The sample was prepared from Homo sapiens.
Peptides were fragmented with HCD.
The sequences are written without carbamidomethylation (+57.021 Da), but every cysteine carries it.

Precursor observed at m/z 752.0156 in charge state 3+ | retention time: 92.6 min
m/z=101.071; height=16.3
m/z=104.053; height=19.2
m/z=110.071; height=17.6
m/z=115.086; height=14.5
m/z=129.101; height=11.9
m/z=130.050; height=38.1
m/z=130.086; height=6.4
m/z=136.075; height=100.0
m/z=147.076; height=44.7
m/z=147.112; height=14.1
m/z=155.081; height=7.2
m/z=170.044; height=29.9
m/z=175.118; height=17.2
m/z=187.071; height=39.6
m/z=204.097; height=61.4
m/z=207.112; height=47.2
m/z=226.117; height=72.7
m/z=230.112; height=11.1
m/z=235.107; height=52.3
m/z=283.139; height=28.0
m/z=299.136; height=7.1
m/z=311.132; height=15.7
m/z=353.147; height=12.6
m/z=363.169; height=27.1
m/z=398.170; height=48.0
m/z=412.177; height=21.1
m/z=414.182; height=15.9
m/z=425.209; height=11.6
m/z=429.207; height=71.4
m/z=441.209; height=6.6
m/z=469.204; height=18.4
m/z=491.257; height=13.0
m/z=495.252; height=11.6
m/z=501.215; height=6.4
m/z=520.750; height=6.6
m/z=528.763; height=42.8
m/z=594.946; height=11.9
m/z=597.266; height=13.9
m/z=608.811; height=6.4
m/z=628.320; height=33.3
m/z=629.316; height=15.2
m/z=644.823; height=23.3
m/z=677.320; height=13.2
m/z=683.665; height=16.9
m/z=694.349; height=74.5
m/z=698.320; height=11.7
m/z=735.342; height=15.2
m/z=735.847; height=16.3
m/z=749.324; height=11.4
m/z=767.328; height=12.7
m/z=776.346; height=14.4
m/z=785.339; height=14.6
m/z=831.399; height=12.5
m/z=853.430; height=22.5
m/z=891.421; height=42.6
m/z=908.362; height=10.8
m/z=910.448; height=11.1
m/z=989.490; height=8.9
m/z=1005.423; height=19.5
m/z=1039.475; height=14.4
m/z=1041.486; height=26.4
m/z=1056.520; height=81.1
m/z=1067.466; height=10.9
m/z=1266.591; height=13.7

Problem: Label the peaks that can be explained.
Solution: 147.076 y1 +Q, 204.097 y2 +G, 429.207 y4 +PQ, 694.349 y7 +PPA, 831.399 y8 +H, 1056.520 y10 +PQ, 528.763 y10++, 735.342 y14++, 235.107 b2 +AY, 398.170 b3 +Y, 469.204 b4 +A, 597.266 b5 +Q, 698.320 b6 +T, 785.339 b7 +S, 1067.466 b10 +PQG, 130.050 y1-NH3, 187.071 y2-NH3, 412.177 y4-NH3, 677.320 y7-NH3, 767.328 b7-H2O, 207.112 a2, 441.209 a4, 1039.475 a10, 226.117 PQ internal, 230.112 QT internal, 283.139 PQG internal, 414.182 PQGM internal, 491.257 PPAPQ internal, 628.320 PQHPPA internal, 101.071 Imm-Q, 104.053 Imm-M, 110.071 Imm-H, 136.075 Imm-Y, 735.847 y14++ 13C

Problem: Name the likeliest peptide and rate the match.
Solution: AYYAQTSPQGMPQHPPAPQGQ (99%)